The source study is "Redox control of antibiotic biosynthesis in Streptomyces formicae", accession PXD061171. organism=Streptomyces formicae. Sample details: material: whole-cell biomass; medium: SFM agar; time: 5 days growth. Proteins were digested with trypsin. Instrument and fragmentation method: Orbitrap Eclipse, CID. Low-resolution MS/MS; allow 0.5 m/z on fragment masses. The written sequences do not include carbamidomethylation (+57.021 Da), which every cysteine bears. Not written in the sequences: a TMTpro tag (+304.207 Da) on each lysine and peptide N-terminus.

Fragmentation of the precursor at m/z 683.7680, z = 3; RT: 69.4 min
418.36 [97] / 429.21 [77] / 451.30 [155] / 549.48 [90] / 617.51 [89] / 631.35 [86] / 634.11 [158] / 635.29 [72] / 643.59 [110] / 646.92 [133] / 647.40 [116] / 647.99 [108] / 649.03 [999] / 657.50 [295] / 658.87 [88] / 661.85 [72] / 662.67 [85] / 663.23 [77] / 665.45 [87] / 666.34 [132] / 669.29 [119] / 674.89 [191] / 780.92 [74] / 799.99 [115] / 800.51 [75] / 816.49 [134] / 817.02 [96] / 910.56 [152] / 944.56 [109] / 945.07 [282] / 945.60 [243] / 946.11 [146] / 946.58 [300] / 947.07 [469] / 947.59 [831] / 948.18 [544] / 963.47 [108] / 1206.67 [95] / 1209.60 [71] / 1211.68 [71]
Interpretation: LAGAYATTLKK
How sure: probable
Mods: only the fixed ones
Formula: C76[13C]21H164N16[15N]6O24
Theoretical neutral mass: 2048.2815 Da
Precursor error: +0.3 ppm
Annotation: 451.30 (y1 +K); 549.48 (y4^2 +TLK); 780.92 (y9^2); 816.49 (y10^2 +A); 418.36 (b1 +L); 617.51 (b4 +AGA); 799.99 (b10^2)